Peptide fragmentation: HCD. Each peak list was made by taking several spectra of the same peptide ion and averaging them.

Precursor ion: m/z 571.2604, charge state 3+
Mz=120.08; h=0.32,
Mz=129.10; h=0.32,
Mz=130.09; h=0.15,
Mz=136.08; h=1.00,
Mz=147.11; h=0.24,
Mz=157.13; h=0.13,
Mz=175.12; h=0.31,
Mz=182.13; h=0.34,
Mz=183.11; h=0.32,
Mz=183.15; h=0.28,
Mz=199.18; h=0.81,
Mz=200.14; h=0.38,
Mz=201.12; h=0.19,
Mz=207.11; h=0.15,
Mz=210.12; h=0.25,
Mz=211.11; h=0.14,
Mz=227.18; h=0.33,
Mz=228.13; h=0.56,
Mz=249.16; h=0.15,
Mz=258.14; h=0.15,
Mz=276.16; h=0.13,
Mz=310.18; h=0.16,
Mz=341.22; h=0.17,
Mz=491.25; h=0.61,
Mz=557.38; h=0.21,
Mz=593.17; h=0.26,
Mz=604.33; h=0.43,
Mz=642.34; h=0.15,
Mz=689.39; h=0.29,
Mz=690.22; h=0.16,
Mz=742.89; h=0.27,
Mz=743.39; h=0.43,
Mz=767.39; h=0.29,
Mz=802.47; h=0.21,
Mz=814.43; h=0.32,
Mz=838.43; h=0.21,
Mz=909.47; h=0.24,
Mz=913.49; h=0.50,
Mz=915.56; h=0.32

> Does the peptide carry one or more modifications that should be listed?
Yes. Reportable: carbamidomethylation on C4.

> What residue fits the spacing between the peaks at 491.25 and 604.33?
The interval measures 113.08 and matches leucine or isoleucine (L/I), residue mass 113.08.

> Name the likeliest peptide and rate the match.
MDDC[Carbamidomethyl]APIAAYISQEK (0.99)

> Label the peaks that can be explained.
147.11 y1+; 276.16 y2+; 491.25 y4+; 604.33 y5+; 767.39 y6+; 838.43 y7+; 909.47 y8+; 593.17 b5+; 690.22 b6+; 129.10 y1-H2O+; 130.09 y1-NH3+; 258.14 y2-H2O+; 136.08 imm Y